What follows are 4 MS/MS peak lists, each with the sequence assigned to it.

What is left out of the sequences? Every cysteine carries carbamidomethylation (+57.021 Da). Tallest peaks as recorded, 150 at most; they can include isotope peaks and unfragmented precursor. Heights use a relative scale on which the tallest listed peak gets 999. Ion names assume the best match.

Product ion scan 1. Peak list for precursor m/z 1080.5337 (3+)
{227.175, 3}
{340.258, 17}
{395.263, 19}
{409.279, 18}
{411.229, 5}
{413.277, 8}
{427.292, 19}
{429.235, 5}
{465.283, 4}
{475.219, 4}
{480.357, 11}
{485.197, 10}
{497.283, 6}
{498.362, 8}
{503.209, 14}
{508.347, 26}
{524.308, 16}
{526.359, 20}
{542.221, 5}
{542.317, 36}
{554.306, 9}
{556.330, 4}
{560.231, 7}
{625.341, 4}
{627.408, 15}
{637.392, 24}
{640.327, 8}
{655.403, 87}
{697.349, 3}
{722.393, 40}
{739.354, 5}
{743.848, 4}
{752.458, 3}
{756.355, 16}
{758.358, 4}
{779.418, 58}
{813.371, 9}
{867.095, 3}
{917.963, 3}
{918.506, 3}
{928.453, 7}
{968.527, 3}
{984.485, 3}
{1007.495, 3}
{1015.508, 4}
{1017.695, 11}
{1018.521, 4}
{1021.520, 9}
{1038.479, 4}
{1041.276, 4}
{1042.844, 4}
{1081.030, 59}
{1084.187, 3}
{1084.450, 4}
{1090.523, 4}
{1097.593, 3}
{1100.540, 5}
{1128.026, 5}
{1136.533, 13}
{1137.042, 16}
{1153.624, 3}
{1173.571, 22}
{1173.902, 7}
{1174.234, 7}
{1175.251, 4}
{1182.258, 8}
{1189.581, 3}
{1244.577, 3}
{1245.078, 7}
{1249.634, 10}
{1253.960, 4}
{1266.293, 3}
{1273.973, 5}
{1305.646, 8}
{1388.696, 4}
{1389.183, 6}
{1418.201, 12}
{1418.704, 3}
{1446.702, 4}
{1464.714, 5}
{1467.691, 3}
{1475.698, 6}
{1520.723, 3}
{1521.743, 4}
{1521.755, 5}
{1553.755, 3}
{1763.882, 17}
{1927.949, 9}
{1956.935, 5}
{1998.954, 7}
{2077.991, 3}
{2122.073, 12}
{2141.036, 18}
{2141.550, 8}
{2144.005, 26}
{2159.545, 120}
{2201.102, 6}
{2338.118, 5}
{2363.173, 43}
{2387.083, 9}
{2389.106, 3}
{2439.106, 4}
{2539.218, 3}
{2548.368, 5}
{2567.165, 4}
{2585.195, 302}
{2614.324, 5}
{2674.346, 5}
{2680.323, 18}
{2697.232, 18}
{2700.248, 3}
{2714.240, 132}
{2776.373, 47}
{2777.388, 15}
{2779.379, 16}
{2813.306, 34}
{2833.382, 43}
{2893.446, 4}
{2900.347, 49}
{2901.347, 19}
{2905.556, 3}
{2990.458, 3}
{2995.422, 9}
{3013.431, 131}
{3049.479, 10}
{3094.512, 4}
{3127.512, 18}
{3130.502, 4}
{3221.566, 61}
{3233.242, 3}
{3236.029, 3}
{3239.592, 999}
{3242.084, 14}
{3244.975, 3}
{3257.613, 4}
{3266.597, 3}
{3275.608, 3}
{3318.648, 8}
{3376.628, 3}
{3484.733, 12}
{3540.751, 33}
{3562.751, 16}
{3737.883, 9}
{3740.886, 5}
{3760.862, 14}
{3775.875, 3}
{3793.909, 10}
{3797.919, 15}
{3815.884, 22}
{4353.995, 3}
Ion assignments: [(640.327, "y5"), (928.453, "y7"), (1553.755, "y12"), (1763.882, "y14"), (2144.005, "y17"), (1136.533, "y18^2"), (2387.083, "y19"), (1244.577, "y20^2"), (2585.195, "y21"), (2714.240, "y22"), (2813.306, "y23"), (2900.347, "y24"), (3013.431, "y25"), (1042.844, "y26^3"), (227.175, "b2"), (340.258, "b3"), (427.292, "b4"), (526.359, "b5"), (655.403, "b6"), (752.458, "b7"), (968.527, "b9"), (1153.624, "b11"), (1128.026, "y18-NH3^2"), (2567.165, "y21-H2O"), (2697.232, "y22-NH3"), (2995.422, "y25-H2O"), (409.279, "b4-H2O"), (508.347, "b5-H2O"), (637.392, "b6-H2O"), (2680.323, "b23-NH3"), (498.362, "a5"), (627.408, "a6"), (3239.592, "prec"), (413.277, "int(LLSV)"), (429.235, "int(LSVE)"), (1137.042, "y18^2+i"), (1245.078, "y20^2+i"), (2901.347, "y24+i")]
Matches:
1. ILLSVEPTDQGCYPLNNHLFCKPCHVK [90%]
Error: +2.1 ppm; Share of listed intensity explained: 63%; Bonds covered: 15 of 26

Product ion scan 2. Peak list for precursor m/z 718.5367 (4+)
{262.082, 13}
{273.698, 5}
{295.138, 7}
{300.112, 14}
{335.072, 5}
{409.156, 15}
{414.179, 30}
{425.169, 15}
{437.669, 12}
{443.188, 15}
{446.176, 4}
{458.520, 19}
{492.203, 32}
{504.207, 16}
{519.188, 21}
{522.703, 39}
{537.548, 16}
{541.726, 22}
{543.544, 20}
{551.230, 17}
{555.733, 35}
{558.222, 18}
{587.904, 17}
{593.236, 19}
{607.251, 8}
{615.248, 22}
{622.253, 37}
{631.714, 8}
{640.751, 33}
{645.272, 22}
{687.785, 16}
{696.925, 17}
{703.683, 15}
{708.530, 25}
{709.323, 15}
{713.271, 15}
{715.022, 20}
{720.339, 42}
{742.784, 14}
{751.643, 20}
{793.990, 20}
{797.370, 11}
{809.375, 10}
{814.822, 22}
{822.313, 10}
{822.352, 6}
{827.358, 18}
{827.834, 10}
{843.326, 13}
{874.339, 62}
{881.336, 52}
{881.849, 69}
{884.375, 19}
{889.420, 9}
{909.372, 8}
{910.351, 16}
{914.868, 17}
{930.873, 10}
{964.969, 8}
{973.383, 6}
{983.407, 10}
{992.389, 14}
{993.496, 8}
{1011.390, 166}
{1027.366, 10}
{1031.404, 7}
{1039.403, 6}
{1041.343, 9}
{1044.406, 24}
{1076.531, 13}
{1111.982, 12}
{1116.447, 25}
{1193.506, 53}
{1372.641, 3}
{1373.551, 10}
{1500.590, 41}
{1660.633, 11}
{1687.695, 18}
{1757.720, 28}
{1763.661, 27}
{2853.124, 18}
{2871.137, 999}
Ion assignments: [(593.236, "y4"), (827.358, "y6"), (414.179, "y6^2"), (884.375, "y7"), (1044.406, "y8"), (522.703, "y8^2"), (558.222, "y9^2"), (622.253, "y11^2"), (1500.590, "y13"), (1660.633, "y14"), (881.336, "y15^2"), (587.904, "y15^3"), (930.873, "y16^2"), (446.176, "b3"), (409.156, "b7^2"), (874.339, "b8"), (437.669, "b8^2"), (1011.390, "b9"), (555.733, "b10^2"), (814.822, "b14^2"), (543.544, "b14^3"), (843.326, "b15^2"), (713.271, "y5-NH3"), (1027.366, "y8-NH3"), (822.313, "y14-NH3^2"), (300.112, "b2-NH3"), (1193.506, "b11-H2O"), (2871.137, "prec"), (519.188, "int(TCQE)")]
Matches:
1. RCECGPGGHVTCQEGAACGPHEECR [99%]
Error: +0.6 ppm; Share of listed intensity explained: 68%; Bonds covered: 14 of 24

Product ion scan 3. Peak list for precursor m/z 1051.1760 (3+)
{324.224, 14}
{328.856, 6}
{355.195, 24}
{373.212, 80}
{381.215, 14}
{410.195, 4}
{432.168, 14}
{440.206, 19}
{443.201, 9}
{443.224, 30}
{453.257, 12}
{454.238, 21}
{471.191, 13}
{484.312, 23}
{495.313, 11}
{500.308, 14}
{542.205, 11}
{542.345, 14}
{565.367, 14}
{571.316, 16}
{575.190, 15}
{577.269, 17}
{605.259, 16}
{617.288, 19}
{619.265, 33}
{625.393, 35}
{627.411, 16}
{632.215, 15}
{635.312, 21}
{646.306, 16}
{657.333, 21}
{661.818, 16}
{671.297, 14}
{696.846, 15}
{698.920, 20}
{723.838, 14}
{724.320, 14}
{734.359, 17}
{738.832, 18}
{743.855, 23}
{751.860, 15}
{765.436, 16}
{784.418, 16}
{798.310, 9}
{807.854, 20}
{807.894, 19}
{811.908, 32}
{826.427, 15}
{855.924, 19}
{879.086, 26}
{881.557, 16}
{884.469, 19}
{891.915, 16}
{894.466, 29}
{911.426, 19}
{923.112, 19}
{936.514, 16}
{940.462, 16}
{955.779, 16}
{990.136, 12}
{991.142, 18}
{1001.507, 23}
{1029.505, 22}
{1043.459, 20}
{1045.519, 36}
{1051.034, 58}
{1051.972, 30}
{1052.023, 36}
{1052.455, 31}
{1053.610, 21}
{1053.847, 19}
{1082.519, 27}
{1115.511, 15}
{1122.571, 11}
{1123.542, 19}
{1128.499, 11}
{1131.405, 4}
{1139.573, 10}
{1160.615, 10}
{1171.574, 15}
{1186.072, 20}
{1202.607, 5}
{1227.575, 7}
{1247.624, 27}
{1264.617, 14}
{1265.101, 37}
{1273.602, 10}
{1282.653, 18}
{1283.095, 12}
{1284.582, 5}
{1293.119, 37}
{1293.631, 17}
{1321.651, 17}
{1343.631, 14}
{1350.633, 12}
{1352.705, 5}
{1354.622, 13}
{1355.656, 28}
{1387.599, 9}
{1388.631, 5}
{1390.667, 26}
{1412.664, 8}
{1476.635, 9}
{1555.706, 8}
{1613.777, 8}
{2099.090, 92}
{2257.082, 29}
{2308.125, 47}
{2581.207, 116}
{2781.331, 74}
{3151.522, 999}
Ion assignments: [(373.212, "y3"), (1354.622, "y11"), (734.359, "y12^2"), (826.427, "y14^2"), (2581.207, "y23"), (443.224, "b4"), (571.316, "b5"), (1122.571, "b10"), (635.312, "b11^2"), (1613.777, "b15"), (1264.617, "b23^2"), (1321.651, "b24^2"), (355.195, "y3-H2O"), (440.206, "b8-NH3^2"), (1045.519, "prec-NH3^3"), (3151.522, "prec")]
Matches:
1. ALEEKPNNPEFSSGLAIAMYHLDNHPEK [90%]
Error: -0.6 ppm; Share of listed intensity explained: 44%; Bonds covered: 11 of 27

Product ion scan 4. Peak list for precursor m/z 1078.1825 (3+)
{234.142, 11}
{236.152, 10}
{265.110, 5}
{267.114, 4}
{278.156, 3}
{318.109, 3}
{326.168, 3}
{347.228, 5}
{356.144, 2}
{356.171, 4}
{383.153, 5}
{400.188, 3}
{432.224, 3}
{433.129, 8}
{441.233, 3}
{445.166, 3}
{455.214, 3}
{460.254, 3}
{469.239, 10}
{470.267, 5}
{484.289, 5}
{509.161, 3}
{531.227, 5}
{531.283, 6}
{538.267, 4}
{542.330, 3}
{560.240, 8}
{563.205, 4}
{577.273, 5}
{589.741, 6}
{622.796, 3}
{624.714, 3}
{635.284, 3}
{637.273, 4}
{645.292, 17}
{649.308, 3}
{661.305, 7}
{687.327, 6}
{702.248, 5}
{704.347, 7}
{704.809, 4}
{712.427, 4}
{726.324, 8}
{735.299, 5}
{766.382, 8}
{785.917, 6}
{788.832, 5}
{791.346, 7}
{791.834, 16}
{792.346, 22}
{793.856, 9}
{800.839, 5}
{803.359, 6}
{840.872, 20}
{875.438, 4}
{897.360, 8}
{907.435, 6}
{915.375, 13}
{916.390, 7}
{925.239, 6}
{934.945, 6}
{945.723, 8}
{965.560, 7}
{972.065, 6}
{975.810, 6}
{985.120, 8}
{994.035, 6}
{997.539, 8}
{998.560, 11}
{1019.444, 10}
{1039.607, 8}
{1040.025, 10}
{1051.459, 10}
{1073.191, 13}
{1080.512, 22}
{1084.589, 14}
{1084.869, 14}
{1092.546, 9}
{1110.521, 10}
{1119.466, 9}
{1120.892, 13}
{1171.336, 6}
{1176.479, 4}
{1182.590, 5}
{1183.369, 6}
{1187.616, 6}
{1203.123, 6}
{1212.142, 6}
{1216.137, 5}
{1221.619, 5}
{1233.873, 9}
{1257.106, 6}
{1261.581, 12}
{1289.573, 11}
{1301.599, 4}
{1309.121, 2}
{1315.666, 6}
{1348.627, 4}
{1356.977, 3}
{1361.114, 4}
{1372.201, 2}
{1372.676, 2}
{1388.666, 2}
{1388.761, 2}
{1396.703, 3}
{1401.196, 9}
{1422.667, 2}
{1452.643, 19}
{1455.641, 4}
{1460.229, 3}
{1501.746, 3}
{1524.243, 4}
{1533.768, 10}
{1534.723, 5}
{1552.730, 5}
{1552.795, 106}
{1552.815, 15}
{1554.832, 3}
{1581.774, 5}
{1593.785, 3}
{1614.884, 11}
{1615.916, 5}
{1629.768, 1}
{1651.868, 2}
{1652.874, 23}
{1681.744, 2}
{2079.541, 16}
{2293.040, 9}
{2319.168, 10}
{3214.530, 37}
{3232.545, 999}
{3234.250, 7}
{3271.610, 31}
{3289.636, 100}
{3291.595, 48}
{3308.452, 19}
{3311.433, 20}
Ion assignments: [(234.142, "y2"), (347.228, "y3"), (484.289, "y4"), (997.539, "y9"), (1084.589, "y10"), (1552.795, "y14"), (1651.868, "y15"), (1216.137, "y22^2"), (318.109, "b3"), (915.375, "b8"), (1119.466, "b10"), (560.240, "b10^2"), (1176.479, "b11"), (1289.573, "b12"), (645.292, "b12^2"), (1452.643, "b13"), (791.346, "b14^2"), (840.872, "b15^2"), (2293.040, "b21"), (1261.581, "b23^2"), (897.360, "b8-H2O"), (1534.723, "b28-H2O^2"), (3232.545, "prec")]
Matches:
1. MGEDMHTIGFGIYEVPEELSGQTNIHLSK [90%]
Error: +1.2 ppm; Share of listed intensity explained: 58%; Bonds covered: 16 of 28

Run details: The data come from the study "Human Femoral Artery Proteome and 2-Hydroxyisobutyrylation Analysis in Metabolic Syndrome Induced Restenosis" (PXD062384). Species of origin: Homo sapiens. The proteins were cleaved with trypsin. Run on timsTOF Pro. These are deconvoluted peaks, so an ion of higher charge, the precursor included, can appear at its 1+ m/z.